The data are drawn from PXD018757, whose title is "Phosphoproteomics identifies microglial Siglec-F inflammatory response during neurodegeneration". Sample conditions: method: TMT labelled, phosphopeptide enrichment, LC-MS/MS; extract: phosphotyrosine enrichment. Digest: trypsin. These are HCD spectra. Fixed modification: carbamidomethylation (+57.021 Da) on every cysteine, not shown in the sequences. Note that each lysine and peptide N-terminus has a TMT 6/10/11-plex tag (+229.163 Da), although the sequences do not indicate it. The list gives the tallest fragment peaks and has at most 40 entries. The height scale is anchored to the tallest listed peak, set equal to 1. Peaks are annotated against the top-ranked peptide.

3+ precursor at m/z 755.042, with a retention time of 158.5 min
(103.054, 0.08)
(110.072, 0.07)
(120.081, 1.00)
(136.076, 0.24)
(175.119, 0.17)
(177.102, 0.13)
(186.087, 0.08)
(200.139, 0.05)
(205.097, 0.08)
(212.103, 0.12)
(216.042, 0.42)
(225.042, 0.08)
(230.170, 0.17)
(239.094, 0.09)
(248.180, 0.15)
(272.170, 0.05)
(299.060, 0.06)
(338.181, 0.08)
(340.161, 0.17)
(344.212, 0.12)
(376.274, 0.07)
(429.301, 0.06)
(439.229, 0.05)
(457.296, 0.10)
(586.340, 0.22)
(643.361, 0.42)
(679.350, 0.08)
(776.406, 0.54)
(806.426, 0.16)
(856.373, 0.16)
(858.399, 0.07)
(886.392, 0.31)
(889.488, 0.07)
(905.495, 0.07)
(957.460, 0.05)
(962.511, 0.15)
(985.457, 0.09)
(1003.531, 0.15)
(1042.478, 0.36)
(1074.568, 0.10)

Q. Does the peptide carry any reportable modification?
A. Yes, modified as follows: phosphorylation on Y5.

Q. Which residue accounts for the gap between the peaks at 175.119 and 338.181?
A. The separation is 163.062, consistent with tyrosine (Y) at residue mass 163.063.

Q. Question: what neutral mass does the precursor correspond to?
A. 2262.104 Da, i.e. (m/z − 1.00728) × 3.

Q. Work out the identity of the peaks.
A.
175.119: y(1) +R
338.181: y(2) +Y
679.350: y(5) +NQV
776.406: y(6) +P
889.488: y(7) +L
1003.531: y(8) +N
1074.568: y(9) +A
344.212: b(1) +N
457.296: b(2) +L
586.340: b(3) +E
643.361: b(4) +G
886.392: b(5) +Y(+79.97)
985.457: b(6) +V
1042.478: b(7) +G
429.301: a(2)
858.399: a(5)
957.460: a(6)
177.102: internal GF-CO
186.087: internal AN
205.097: internal GF
212.103: internal PN
340.161: internal PNQ
439.229: internal NLPN
120.081: imm(F)
136.076: imm(Y)
216.042: imm(Y(ph))
230.170: cleaved tag

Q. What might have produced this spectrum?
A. {"NLEGY(+79.97)VGFANLPNQVYR": 0.99}

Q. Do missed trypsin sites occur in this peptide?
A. Zero.

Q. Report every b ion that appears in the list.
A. b1, b2, b3, b4, b5, b6 and b7.

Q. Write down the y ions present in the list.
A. y1, y2, y5, y6, y7, y8 and y9.

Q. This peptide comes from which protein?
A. Septin-7 (Septin7, O55131), residues 25 to 41.